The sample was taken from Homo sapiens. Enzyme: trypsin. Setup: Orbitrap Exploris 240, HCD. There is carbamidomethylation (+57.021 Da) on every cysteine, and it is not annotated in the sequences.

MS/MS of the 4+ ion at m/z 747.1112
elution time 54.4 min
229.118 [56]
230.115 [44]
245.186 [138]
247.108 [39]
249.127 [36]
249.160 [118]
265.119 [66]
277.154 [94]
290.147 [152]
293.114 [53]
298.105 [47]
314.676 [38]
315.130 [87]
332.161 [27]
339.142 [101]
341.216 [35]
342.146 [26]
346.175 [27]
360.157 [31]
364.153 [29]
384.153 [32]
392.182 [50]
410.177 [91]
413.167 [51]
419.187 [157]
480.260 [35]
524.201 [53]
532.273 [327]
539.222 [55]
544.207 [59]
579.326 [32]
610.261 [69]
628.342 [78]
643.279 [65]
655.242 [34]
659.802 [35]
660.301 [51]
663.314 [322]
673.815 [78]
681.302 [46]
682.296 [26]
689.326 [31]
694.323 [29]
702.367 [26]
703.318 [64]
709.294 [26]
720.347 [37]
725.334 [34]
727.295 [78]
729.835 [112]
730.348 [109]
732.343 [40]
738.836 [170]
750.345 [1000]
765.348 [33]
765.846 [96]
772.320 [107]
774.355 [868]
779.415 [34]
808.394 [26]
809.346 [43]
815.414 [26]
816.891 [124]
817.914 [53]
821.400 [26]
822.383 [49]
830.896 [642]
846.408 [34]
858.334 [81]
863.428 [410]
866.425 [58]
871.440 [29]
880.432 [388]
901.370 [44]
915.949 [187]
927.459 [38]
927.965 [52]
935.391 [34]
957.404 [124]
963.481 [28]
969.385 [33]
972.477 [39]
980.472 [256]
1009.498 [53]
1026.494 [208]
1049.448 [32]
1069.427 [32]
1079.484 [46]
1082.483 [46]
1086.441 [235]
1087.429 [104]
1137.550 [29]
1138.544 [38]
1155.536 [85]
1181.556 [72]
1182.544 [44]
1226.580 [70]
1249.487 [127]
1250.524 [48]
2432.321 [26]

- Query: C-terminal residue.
  That is arginine (R).

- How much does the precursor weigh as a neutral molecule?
  The m/z less the proton mass (1.00728), all multiplied by 4, is 2984.416 Da.

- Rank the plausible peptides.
  1) SNHAEAAQCLVHSAALVAEYLSMLEDR | 99%

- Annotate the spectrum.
  230.115 [internal-SAA]; 249.160 [internal-YL-CO]; 265.119 [internal-EY-CO]; 277.154 [internal-YL]; 290.147 [y2]; 293.114 [internal-EY]; 332.161 [y5^2]; 339.142 [b3]; 364.153 [internal-AEY]; 410.177 [b4]; 419.187 [y3]; 532.273 [y4]; 539.222 [b5]; 610.261 [b6]; 659.802 [b12^2]; 660.301 [b12^2 iso1]; 663.314 [y5]; 681.302 [b7]; 703.318 [b13^2]; 729.835 [b14-H2O^2]; 738.836 [b14^2]; 750.345 [y6]; 765.348 [b15-H2O^2]; 765.846 [b15-NH3^2]; 774.355 [b15^2]; 822.383 [b16-NH3^2]; 830.896 [b16^2]; 846.408 [y7-NH3]; 863.428 [y7]; 880.432 [b17^2]; 915.949 [b18^2]; 969.385 [b9]; 980.472 [b19^2]; 1026.494 [y8]; 1155.536 [y9]; 1226.580 [y10]

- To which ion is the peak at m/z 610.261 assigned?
  m/z 610.261: b6, the first 6 residues (SNHAEA), charge 1+.